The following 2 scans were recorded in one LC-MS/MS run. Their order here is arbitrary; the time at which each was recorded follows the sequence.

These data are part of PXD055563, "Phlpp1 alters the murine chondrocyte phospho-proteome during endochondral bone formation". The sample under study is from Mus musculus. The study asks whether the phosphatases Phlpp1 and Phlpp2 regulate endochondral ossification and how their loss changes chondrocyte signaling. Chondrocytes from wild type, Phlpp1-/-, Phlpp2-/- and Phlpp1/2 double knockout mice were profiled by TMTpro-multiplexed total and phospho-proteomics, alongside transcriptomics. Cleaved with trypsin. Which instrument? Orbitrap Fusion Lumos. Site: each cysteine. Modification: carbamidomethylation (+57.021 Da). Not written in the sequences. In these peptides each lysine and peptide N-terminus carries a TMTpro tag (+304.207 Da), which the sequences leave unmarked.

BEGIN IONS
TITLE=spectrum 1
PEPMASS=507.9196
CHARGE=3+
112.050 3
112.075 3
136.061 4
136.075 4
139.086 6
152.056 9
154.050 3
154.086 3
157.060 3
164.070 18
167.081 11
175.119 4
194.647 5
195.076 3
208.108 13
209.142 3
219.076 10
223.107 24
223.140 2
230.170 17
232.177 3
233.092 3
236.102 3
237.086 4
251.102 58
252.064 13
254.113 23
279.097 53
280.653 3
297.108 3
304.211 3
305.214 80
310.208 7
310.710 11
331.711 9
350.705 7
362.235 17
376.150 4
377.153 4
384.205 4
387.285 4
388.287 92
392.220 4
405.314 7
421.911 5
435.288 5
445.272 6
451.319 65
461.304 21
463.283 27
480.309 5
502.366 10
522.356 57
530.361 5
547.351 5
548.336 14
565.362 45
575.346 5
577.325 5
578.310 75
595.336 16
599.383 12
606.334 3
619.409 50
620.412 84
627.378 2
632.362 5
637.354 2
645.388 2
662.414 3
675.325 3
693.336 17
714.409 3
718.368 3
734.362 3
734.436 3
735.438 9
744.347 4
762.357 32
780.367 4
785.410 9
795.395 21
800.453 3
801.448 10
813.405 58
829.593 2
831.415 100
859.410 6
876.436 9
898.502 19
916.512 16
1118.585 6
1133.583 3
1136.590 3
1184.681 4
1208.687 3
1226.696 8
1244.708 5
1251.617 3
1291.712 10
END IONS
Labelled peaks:
305.21: cleaved tag
331.71: y3²⁺
362.24: b1
435.29: a2
445.27: b2-H2O
463.28: b2
547.35: y2-H2O
548.34: y2-NH3
565.36: y2
578.31: b3
645.39: y3-NH3
662.41: y3
675.33: b4-H2O
693.34: b4
762.36: b5-H3PO4
859.41: b6-H3PO4
1291.71: b7-H3PO4
Likeliest peptide: GTDDS(+79.97)PKN [99%]
Eluted at 34.0 min

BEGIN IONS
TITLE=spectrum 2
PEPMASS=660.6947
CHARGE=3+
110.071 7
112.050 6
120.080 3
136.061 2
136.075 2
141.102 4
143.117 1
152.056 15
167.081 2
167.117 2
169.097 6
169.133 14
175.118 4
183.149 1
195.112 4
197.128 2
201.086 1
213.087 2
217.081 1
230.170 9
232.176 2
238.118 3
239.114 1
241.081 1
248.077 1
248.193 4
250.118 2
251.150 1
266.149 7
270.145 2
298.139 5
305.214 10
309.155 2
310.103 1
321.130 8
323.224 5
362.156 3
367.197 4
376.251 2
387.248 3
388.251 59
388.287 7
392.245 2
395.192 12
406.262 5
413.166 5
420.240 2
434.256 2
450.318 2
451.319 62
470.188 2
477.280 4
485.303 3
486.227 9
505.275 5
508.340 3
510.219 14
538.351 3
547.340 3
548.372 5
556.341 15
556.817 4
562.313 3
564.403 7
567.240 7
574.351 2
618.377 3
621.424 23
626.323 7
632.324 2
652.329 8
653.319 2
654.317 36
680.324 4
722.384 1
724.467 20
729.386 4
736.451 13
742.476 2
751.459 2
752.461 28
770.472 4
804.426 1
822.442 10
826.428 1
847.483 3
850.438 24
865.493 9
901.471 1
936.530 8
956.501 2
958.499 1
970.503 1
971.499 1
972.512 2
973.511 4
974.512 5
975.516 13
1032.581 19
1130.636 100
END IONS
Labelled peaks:
141.10: internal PA-CO
167.12: internal PP-CO
169.10: internal PA
169.13: internal PV-CO
195.11: internal PP
197.13: internal PV
201.09: internal AE
266.15: internal PAP
298.14: internal PAE
305.21: cleaved tag
395.19: internal PPAE
413.17: internal PAED
451.32: y1
470.19: internal PAEDG
485.30: b2-H3PO4
486.23: b1
510.22: internal PPAED
556.34: b3-H3PO4
556.82: y8-H2O²⁺
564.40: y2
567.24: internal PPAEDG
621.42: y3
626.32: a3
654.32: b3
736.45: y4
752.46: b5-H3PO4
822.44: a5
847.48: y5-H2O
850.44: b5
865.49: y5
936.53: y6
1130.64: y8
Likeliest peptide: T(+79.97)PAPVPPAEDGIK [99%]
Eluted at 76.6 min